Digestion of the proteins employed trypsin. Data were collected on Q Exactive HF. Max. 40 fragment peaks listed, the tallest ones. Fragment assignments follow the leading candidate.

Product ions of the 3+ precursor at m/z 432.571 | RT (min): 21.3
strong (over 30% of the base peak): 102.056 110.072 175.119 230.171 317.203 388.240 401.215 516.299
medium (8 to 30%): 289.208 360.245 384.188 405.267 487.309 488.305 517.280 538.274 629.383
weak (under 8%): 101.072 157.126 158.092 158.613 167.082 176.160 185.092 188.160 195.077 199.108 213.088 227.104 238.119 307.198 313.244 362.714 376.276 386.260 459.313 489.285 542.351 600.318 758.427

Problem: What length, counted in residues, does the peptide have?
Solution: It contains 9 residues.

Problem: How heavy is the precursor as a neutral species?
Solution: 1294.691 Da; that is (m/z − 1.00728) times 3.

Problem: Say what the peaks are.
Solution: 175.119 -> y1 +R | 401.215 -> y3 +PE | 538.274 -> y4 +H | 317.203 -> b1 +(tmt)-S | 388.240 -> b2 +A | 516.299 -> b3 +Q | 629.383 -> b4 +L | 758.427 -> b5 +E | 158.092 -> y1-NH3 | 384.188 -> y3-NH3 | 289.208 -> a1 | 360.245 -> a2 | 488.305 -> a3 | 199.108 -> int(PE-CO) | 227.104 -> int(PE) | 101.072 -> Q immonium | 102.056 -> E immonium | 110.072 -> H immonium | 230.171 -> cleaved tag

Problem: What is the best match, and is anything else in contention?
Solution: (tmt)-SAQLEHPER, confident, 99%

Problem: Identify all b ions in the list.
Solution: b1, b2, b3, b4 and b5.

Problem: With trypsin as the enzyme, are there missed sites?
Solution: The peptide contains none.